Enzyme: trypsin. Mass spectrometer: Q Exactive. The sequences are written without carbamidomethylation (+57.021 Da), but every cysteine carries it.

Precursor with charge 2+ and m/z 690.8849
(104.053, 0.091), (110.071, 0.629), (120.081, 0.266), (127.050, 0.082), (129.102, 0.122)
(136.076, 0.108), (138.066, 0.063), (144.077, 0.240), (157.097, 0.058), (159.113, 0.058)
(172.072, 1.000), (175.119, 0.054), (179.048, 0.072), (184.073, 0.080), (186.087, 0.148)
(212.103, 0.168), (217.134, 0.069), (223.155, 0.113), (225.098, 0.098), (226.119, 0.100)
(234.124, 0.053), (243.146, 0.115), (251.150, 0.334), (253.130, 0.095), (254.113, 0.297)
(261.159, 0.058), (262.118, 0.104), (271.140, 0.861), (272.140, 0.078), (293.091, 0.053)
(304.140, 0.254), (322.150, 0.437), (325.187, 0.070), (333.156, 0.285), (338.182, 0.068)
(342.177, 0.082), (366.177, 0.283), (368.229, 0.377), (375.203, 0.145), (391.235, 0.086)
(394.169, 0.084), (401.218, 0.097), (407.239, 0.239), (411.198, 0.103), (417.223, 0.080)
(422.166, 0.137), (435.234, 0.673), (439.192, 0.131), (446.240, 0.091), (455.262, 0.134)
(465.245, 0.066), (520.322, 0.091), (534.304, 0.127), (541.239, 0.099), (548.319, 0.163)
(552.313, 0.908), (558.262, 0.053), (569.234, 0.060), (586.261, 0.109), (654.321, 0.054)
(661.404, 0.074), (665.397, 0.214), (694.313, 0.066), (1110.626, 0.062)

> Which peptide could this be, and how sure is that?
NGVANFLLPSHLV (0.99)

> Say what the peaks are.
- imm H, 110.071
- imm F, 120.081
- int. GV-CO, 129.102
- a2, 144.077
- int. GV, 157.097
- b2, 172.072
- int. AN, 186.087
- int. HL-CO, 223.155
- int. SH, 225.098
- int. NF-CO, 234.124
- a3, 243.146
- int. HL, 251.150
- b3-H2O, 253.130
- b3-NH3, 254.113
- int. FL, 261.159
- int. NF, 262.118
- b3, 271.140
- int. PSH-H2O, 304.140
- int. PSH, 322.150
- int. ANF, 333.156
- int. SHL, 338.182
- b4, 342.177
- y3, 368.229
- int. NFL, 375.203
- int. LPSH, 435.234
- b5-NH3, 439.192
- int. ANFL, 446.240
- y4, 455.262
- y5-H2O, 534.304
- y5, 552.313
- b6-NH3, 586.261
- y6, 665.397
- y10, 1110.626

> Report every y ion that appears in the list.
y3, y4, y5, y6 and y10.